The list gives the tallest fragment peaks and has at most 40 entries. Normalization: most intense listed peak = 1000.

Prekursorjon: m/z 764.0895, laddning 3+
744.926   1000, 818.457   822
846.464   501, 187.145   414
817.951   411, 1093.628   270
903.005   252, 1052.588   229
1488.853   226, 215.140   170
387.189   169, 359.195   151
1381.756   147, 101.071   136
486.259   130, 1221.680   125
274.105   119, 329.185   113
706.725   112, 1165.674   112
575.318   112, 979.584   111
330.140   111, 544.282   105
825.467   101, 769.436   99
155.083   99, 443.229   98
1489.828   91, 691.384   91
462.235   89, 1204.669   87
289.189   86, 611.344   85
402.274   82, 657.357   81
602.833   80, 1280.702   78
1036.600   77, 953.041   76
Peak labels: 462.235 -> y4, 575.318 -> y5, 825.467 -> y7, 1052.588 -> y10, 1165.674 -> y11, 1280.702 -> y12, 1381.756 -> y13, 691.384 -> y13++, 817.951 -> y16++, 846.464 -> y17++, 903.005 -> y18++, 274.105 -> b3, 387.189 -> b4, 486.259 -> b5, 359.195 -> a4
ID: GTDIVLGPGVTDLGGLHILGTER
Estimated probability: 0.99
Close rivals: none
Mods: none | Mass error: +6.0 ppm | Explained intensity: 36% | Bond coverage: 12 of 22 | Residues whose order the peaks leave open: G1-D3, P8-V10, G14-L16, H17-I18, G20-R23
Probably mixed in: TLNSQIFPGIQGGPLMHVIAAK, charge 3, m/z 764.76; its peaks: 215.140 -> b2, 289.189 -> y3, 329.185 -> b3, 402.274 -> y4, 657.357 -> b6, 979.584 -> y9, 1036.600 -> y10, 1093.628 -> y11, 1221.680 -> y12, 1488.853 -> y15

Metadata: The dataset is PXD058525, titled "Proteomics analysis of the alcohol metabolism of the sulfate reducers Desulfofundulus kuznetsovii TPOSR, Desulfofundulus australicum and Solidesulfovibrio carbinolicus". Recorded for this sample: material: cells; genotype: wild type; treatment: electron donor: ethanol; dose: 20 mM; medium: sulfate basal medium with cobalt and vitamin B12; time: mid-exponential phase. The digestion used trypsin. Data were collected with HCD fragmentation on Orbitrap Exploris 480.